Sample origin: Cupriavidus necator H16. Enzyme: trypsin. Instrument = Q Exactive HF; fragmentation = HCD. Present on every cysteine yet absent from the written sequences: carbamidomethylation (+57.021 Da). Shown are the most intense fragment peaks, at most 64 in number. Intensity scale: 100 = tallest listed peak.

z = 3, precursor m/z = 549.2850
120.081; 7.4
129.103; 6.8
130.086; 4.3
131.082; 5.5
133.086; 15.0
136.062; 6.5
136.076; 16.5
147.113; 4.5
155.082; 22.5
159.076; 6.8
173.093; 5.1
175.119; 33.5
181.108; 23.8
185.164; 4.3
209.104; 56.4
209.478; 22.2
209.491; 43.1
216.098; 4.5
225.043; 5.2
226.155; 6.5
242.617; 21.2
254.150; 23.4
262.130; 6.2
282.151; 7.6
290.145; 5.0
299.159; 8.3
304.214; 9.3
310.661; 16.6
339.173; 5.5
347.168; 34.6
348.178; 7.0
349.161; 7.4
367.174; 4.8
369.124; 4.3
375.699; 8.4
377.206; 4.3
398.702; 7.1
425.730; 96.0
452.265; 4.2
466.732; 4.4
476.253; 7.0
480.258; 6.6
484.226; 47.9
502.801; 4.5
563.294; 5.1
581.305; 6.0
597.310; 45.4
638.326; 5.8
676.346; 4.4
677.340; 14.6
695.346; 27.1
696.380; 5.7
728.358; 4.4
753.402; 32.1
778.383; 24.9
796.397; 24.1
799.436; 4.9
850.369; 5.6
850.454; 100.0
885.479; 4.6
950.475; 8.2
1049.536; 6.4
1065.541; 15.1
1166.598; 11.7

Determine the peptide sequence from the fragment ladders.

Precursor m/z = 549.2850, charge = 3+, neutral mass = 1644.833 Da.

The y series is read from the C-terminus and starts from water plus a proton (19.018):
y1 175.119: +156.101 = R
y2 290.145: +115.026 = possibly D
y3 347.168: +57.023 = G
y4 484.226: +137.058 = H
y5 597.310: +113.084 = L/I
y6 696.380: +99.070 = V
y7 753.402: +57.022 = G
y8 850.454: +97.052 = P
y 1065.541: +215.087 = a mass that would fit N + T, or Q + S
y 1166.598: +101.057 = T
Mass difference, last y ion to MH+: 479.24 = an unread stretch

b-ion series, N-terminus onward, starting at 1.007 (a proton):
b2 209.104: +208.097 = a mass that would fit A + H
b4 367.174: +158.070 = a mass that would fit A + S, or G + T
b5 480.258: +113.084 = L/I
b6 581.305: +101.047 = T
b7 638.326: +57.021 = G
b8 695.346: +57.020 = G
b9 796.397: +101.051 = T
b11 950.475: +154.078 = a mass that would fit G + P
b12 1049.536: +99.061 = V

Partial sequence: [208.097][158.070]LTGGTPGVLHG[115.026]R. Mass does not tell L from I, so L stands for either.

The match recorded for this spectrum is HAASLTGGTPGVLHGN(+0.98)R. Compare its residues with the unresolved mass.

The gap of 208.097 is HA, calculated 208.096.
The gap of 158.070 is AS, calculated 158.069.
The gap of 115.026 is N(+0.98), calculated 115.027.
The whole peptide comes to 1644.833 Da, against 1644.833 measured.

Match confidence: very high
Fragment ions: 131.08: int AS-CO; 155.08: int PG; 159.08: int AS; 175.12: y1; 181.11: a2; 209.10: b2; 216.10: int TGG; 242.62: y4(2+); 254.15: int PGV; 262.13: b3-H2O; 282.15: b6-H2O(2+); 290.15: y2; 299.16: y5(2+); 310.66: b7-H2O(2+); 339.17: b8-H2O(2+); 347.17: y3; 348.18: b8(2+); 349.16: b4-H2O; 367.17: b4; 377.21: y7(2+); 398.70: b9(2+); 425.73: y8(2+); 452.27: a5; 466.73: b11-H2O(2+); 476.25: y9(2+); 480.26: b5; 484.23: y4; 563.29: b6-H2O; 581.31: b6; 597.31: y5; 638.33: b7; 677.34: b8-H2O; 695.35: b8; 696.38: y6; 753.40: y7; 778.38: b9-H2O; 796.40: b9; 850.45: y8; 950.48: b11; 1049.54: b12; 1065.54: y11; 1166.60: y12